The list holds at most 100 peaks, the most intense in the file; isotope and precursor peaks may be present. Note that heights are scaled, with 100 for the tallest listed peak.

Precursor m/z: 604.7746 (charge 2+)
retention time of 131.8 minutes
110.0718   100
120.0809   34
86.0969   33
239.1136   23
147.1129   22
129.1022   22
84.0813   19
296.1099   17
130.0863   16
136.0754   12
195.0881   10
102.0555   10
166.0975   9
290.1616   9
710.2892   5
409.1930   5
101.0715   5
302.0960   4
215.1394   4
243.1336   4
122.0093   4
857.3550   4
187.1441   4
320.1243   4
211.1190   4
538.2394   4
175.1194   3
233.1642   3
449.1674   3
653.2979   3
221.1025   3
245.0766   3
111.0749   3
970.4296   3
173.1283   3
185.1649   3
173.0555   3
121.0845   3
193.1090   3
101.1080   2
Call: HTLFGDELC(mmts)K (prob. 99%)
Error: -1.6 ppm; Intensity explained: 85%; Bonds covered: 7 of 9; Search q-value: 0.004; From protein: Albumin (ALB, P02769); Observed mass: 1207.535 Da; Peptide ends: one end was not made by the enzyme; Order taken from the database: H1-T2, G5-D6
Peak labels: 147.1129 y1 | 296.1099 y2 | 409.1930 y3 | 538.2394 y4 | 710.2892 y6 | 857.3550 y7 | 970.4296 y8 | 239.1136 b2 | 129.1022 y1-H2O | 130.0863 y1-NH3 | 221.1025 b2-H2O | 653.2979 b6-H2O | 211.1190 a2 | 173.0555 internal GD | 187.1441 internal TL-CO | 215.1394 internal TL | 243.1336 internal EL | 245.0766 internal DE | 302.0960 internal GDE | 320.1243 internal FGD | 449.1674 internal FGDE | 84.0813 immonium K-NH3 | 86.0969 immonium L/I | 101.1080 immonium K | 102.0555 immonium E | 110.0718 immonium H | 120.0809 immonium F | 111.0749 immonium H isotope | 121.0845 immonium F isotope

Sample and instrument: The sample material stems from Homo sapiens. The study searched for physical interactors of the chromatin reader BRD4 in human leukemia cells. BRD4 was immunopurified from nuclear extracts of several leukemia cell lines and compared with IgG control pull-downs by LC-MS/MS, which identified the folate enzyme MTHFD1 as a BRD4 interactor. Nuclear extracts immunopurified with anti-BRD4 or IgG resin; on-bead Lys-C/glycine protease digest, reduction, alkylation, trypsin digestion; nanoLC (UltiMate 3000 RSLC) Q Exactive, data-dependent top-12 HCD. Experimental condition: strain: MV4-11; material: nuclear extract of leukemia cells; treatment: anti-BRD4 pull-down; extract: BRD4 immunopurification, on-bead digest. Cleaved with trypsin. Spectra were recorded on Q Exactive using HCD fragmentation.